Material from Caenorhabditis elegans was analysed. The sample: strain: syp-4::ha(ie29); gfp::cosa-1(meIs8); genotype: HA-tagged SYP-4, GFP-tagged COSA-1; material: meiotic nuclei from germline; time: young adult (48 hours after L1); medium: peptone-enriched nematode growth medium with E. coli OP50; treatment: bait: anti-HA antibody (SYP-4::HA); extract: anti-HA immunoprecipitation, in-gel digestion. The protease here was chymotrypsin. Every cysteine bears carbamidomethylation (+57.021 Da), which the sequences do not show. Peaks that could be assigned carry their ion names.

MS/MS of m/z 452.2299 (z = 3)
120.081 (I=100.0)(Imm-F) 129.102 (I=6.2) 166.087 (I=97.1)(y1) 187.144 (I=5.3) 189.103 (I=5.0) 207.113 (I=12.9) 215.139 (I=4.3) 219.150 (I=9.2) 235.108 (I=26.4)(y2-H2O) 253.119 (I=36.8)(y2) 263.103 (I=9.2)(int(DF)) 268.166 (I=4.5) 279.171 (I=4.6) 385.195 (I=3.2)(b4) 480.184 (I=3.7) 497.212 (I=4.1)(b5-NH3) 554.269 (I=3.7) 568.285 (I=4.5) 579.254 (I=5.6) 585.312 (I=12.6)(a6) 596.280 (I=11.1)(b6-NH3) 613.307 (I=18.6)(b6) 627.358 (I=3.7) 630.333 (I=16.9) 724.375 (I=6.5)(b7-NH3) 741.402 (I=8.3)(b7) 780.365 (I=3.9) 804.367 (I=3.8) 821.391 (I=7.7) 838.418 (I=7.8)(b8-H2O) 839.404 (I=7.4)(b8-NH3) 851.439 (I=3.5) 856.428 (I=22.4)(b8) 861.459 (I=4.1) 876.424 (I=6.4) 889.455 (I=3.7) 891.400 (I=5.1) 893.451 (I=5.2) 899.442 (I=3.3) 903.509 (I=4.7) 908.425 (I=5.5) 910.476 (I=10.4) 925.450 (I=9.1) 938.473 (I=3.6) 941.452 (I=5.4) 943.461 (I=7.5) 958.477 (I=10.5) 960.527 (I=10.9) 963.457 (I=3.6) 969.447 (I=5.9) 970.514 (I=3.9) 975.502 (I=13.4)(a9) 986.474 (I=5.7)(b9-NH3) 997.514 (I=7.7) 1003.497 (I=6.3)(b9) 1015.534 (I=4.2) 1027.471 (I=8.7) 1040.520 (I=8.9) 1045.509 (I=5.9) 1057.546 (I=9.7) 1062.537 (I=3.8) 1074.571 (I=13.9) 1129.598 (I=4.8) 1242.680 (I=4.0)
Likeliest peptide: NGGREVKDFVSF, confident
PTMs: none
Elemental formula: C60H91N17O19
Error: +0.1 ppm
Matched intensity: 58%
Cleavages seen: 7 of 11
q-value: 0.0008
Precursor neutral mass: 1353.668 Da
Order taken from the database: N1-R4, E5-V6